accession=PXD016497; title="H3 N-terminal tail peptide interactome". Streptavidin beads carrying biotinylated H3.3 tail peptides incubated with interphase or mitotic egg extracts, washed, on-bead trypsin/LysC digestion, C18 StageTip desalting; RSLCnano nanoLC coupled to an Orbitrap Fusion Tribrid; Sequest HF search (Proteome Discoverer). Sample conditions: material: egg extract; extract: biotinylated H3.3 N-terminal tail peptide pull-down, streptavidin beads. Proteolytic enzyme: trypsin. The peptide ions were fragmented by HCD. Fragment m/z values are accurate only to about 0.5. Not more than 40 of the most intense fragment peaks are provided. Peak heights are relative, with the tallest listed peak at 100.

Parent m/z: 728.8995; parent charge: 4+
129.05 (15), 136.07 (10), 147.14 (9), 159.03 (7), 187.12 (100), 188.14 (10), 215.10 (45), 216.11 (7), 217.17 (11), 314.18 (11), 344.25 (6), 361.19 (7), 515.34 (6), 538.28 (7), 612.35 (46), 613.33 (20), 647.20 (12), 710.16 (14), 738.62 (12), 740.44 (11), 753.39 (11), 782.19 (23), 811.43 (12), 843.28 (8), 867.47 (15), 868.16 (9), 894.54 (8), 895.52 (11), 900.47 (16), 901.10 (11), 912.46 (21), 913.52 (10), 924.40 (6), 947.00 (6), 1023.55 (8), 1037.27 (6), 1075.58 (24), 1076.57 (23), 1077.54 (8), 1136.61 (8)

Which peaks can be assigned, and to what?
147.14 (y1 +K) | 515.34 (y5) | 612.35 (y6 +P) | 740.44 (y7 +K) | 811.43 (y8 +A) | 912.46 (y9 +T) | 1075.58 (y10 +Y) | 738.62 (y14(2+)) | 782.19 (y15(2+) +S) | 947.00 (y18(2+) +DTI) | 753.39 (y21(3+) +HDL) | 867.47 (y25(3+)) | 900.47 (y26(3+) +V) | 215.10 (b2 +TL) | 314.18 (b3 +V) | 1136.61 (b11) | 129.05 (y1-H2O) | 894.54 (y9-H2O) | 895.52 (y9-NH3) | 187.12 (a2) | 710.16 (y13(2+) or b14-H2O(2+)) | 136.07 (immonium Y) | 613.33 (y6 isotope) | 913.52 (y9 isotope)

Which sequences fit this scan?
1. TLVAIGTHDLDTISGPFVYTAKPPASIK | 99%

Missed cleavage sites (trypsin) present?
None were missed.

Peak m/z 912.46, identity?
At m/z 912.46: y9, corresponding to the last 9 residues (TAKPPASIK), charge 1+.